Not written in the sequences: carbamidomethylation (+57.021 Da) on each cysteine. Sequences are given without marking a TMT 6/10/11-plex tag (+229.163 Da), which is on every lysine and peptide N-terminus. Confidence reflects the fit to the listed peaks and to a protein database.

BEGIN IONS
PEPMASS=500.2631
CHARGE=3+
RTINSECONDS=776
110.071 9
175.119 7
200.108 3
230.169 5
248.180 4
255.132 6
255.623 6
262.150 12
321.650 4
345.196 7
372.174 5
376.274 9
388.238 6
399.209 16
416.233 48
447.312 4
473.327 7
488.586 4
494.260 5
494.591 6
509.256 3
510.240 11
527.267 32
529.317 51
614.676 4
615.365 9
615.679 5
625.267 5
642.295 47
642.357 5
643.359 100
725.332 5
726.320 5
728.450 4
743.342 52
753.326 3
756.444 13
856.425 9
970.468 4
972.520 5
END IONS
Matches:
1. DALNLTN(deam)QHSR: high, 99%
Modified residues: deamidation on N7
Precursor mass error: -4.3 ppm
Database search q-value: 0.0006
Organism: Chaetomium thermophilum
Stretches of unproven order: none
Annotated peaks: 110.071: imm(H), 175.119: y1, 200.108: y3^2, 230.169: cleaved tag, 255.132: y4-H2O^2, 255.623: y4-NH3^2, 262.150: y2, 321.650: y5^2, 345.196: b1, 372.174: y6^2, 388.238: a2, 399.209: y3, 416.233: b2, 494.260: parent-H2O^3, 494.591: parent-NH3^3, 509.256: y4-H2O, 510.240: y4-NH3, 527.267: y4, 529.317: b3, 615.365: a4, 625.267: y5-NH3, 642.295: y5, 643.359: b4, 725.332: y6-H2O, 726.320: y6-NH3, 728.450: a5, 743.342: y6, 756.444: b5, 856.425: y7, 970.468: y8, 972.520: b7

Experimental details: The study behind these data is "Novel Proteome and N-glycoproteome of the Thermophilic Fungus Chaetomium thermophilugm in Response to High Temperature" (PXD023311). The material is from Thermochaetoides thermophila. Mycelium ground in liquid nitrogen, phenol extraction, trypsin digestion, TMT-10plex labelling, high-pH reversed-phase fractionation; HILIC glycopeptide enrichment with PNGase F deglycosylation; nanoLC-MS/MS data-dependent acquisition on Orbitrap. The sample: strain: CGMCC 3.17990; material: mycelium; medium: CCM medium; time: 3 days growth; temperature: 30, 50 and 55 °C mixed in one TMT set; fraction: 11. Proteolysis: trypsin. Acquisition: HCD on Q Exactive Plus.